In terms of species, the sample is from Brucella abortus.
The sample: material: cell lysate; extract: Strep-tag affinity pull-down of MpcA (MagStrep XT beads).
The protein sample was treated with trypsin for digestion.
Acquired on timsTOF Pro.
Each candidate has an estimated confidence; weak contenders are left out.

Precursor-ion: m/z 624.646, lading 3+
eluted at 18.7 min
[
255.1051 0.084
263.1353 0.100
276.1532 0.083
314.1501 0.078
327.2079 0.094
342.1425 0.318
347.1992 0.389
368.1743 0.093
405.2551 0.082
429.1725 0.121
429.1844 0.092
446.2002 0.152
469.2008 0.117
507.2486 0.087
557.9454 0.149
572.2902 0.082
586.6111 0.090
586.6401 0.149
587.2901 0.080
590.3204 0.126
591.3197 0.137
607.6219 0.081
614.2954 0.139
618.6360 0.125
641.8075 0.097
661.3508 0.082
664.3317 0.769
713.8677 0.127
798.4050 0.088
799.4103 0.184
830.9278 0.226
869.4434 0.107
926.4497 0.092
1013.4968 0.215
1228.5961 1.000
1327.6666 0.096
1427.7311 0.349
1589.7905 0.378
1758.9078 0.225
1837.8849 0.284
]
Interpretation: NPAYVVSGASGAHAATAAEK
Probability: 99%
Mods: none
Theoretical neutral mass: 1870.9173 Da
Intensity explained: 58%
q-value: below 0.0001
Taxon: Brucella abortus
Stretches of unproven order: N1-P2, S7-A9, S10-G11, A15-A17, E19-K20
Peaks accounted for:
1228.5961 y14+
664.3317 y15++
347.1992 y3+
1589.7905 y17+
830.9278 y18++
1013.4968 y11+
446.2002 b4+
713.8677 y16++
590.3204 y6+
618.6360 p-H2O+++
429.1725 b4-NH3+
869.4434 y9+
641.8075 b14++
1327.6666 y15+
798.4050 y8+
507.2486 y11++
276.1532 y2+
661.3508 y7+